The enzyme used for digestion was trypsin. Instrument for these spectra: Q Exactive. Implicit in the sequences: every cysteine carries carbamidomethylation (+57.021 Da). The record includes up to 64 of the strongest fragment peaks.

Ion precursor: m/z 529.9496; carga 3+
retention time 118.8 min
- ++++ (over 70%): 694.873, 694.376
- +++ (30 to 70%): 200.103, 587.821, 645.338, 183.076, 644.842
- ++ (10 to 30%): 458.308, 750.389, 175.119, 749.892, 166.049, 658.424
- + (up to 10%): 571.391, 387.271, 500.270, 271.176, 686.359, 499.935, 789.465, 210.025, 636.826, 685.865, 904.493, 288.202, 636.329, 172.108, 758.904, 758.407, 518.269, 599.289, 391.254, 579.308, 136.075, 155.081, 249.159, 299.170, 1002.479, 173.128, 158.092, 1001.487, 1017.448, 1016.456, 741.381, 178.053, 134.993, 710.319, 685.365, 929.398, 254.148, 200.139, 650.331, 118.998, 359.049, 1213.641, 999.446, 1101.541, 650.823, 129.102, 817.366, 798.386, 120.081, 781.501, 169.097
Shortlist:
- AQVNNRDMSIAVLR at M+1 (prob. 0.80)
- AQVN[Deamidated]NRDMSIAVLR (prob. 0.10)
Deamidation and a 13C precursor both add about 1 Da.
Observed mass: 1586.827 Da (M+1 peak)
Peaks accounted for, taking the likeliest candidate: 158.092 y1-17; 172.108 a2; 175.119 y1; 183.076 b2-17; 200.103 b2; 271.176 a3; 288.202 y2; 299.170 b3; 387.271 y3; 458.308 y4; 571.391 y5; 579.308 y10-17^2; 587.821 y10^2; 636.329 y11-17^2; 636.826 y11-17^2+i; 644.842 y11^2; 645.338 y11^2+i; 650.331 b12^2; 658.424 y6; 685.365 y12-18^2; 685.865 y12-17^2; 694.376 y12^2; 694.873 y12^2+i; 749.892 y13-17^2; 750.389 y13-17^2+i; 758.407 y13^2; 758.904 y13^2+i; 789.465 y7; 798.386 b7; 904.493 y8; 1016.456 b9